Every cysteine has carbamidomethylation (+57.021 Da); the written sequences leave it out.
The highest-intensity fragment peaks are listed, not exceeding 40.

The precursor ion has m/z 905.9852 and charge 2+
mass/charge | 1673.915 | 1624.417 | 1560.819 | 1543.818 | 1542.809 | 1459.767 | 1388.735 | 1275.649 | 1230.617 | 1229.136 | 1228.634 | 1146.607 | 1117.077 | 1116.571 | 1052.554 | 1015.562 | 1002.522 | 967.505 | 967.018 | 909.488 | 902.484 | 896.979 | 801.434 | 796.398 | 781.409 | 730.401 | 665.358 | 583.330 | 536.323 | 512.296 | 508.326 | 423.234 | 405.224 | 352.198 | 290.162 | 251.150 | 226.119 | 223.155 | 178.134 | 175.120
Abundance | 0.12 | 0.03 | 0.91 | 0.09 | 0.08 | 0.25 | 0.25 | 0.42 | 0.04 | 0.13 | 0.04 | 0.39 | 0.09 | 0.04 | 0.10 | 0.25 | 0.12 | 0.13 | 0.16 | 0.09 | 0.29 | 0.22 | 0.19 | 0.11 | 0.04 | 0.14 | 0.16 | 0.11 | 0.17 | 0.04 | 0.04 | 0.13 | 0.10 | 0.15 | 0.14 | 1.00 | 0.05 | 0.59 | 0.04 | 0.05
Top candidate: HLTALEMLTAFASHIR
Estimated probability: 0.99
Alternatives: -
PTMs: none; Molecular formula: C81H131N23O22S; Precursor mass error: -0.1 ppm; Bond coverage: 13 of 15
Peak assignments: 175.120 [y1], 223.155 [a2], 251.150 [b2], 352.198 [b3], 405.224 [b4-H2O], 423.234 [b4], 508.326 [a5], 512.296 [y4], 536.323 [b5], 583.330 [y5], 665.358 [b6], 730.401 [y6], 796.398 [b7], 801.434 [y7], 896.979 [precursor-H2O²⁺], 902.484 [y8], 909.488 [b8], 1015.562 [y9], 1146.607 [y10], 1228.634 [b11], 1275.649 [y11], 1388.735 [y12], 1459.767 [y13], 1542.809 [y14-H2O], 1543.818 [y14-H2O iso1], 1560.819 [y14], 1673.915 [y15]

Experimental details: The sample under study is from Homo sapiens. Recorded for this sample: run type: fraction series; strain: Hep3B; material: cells; health: hepatocellular carcinoma; method: Q Exactive, data-dependent LC-MS/MS; fraction: fraction 23. Dissociation method: HCD.